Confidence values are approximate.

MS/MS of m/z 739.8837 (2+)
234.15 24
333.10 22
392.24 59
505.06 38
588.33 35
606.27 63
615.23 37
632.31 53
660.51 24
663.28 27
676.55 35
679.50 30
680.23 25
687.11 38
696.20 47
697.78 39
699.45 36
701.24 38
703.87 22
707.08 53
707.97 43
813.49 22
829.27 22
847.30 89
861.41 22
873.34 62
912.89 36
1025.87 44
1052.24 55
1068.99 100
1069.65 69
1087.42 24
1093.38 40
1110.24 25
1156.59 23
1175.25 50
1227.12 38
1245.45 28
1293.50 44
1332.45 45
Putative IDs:
#1 (cam)-GAAEM(ox)VLQTISASK [medium]
Annotated peaks:
| m/z | ion |
|---|---|
| 234.15 | y2 |
| 392.24 | y4 |
| 505.06 | y5 |
| 606.27 | y6 |
| 632.31 | b6 |
| 829.27 | y8-H2O |
| 847.30 | y8 |
| 873.34 | b8 |
| 1087.42 | b10 |
| 1093.38 | y10 |
| 1156.59 | b11-H2O |
| 1245.45 | b12 |
| 1293.50 | y12 |
| 1332.45 | b13 |

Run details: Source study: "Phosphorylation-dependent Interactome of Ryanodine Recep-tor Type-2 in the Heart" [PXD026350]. The biological source of the sample is Mus musculus. Conditions of this sample: material: heart ventricle lysate. Enzyme used for proteolysis: trypsin. Peptides were fragmented with CID and the spectra were recorded on LTQ Orbitrap Discovery. MS2 resolution: low (0.5 m/z tolerance).